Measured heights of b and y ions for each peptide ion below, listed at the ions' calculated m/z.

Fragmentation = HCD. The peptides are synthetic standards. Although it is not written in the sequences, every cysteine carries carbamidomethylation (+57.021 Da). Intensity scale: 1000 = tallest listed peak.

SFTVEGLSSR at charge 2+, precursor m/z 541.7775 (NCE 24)
175.119, int 18 <y1>
235.108, int 380 <b2>
262.151, int 46 <y2>
324.669, int 4 <y6²⁺>
336.155, int 267 <b3>
349.183, int 167 <y3>
374.203, int 22 <y7²⁺>
424.727, int 172 <y8²⁺>
435.224, int 63 <b4>
462.267, int 61 <y4>
498.261, int 39 <y9²⁺>
519.289, int 610 <y5>
564.266, int 57 <b5>
621.288, int 12 <b6>
648.331, int 1000 <y6>
734.372, int 16 <b7>
747.400, int 464 <y7>
848.447, int 952 <y8>

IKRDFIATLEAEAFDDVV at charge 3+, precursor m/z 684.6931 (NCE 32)
118.086, int 492 <y1>
217.155, int 101 <y2>
473.279, int 70 <b8²⁺>
529.821, int 90 <b9²⁺>
594.343, int 303 <b10²⁺>
629.861, int 405 <b11²⁺>
660.383, int 44 <b5>
694.383, int 799 <b12²⁺>
729.901, int 828 <b13²⁺>
773.467, int 163 <b6>
803.435, int 199 <b14²⁺>
844.504, int 182 <b7>
860.949, int 192 <b15²⁺>
918.462, int 1000 <b16²⁺>
945.552, int 119 <b8>
1058.636, int 178 <b9>
1187.678, int 151 <b10>
1258.715, int 85 <b11>
1387.758, int 71 <b12>

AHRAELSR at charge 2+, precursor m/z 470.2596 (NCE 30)
175.119, int 1000 <y1>
209.103, int 838 <b2>
262.151, int 49 <y2>
339.688, int 167 <b6²⁺>
365.204, int 260 <b3>
366.212, int 397 <y6²⁺>
375.235, int 592 <y3>
383.204, int 166 <b7²⁺>
434.741, int 221 <y7²⁺>
504.278, int 88 <y4>
565.284, int 630 <b5>
575.315, int 898 <y5>
678.368, int 305 <b6>
731.416, int 65 <y6>
765.400, int 413 <b7>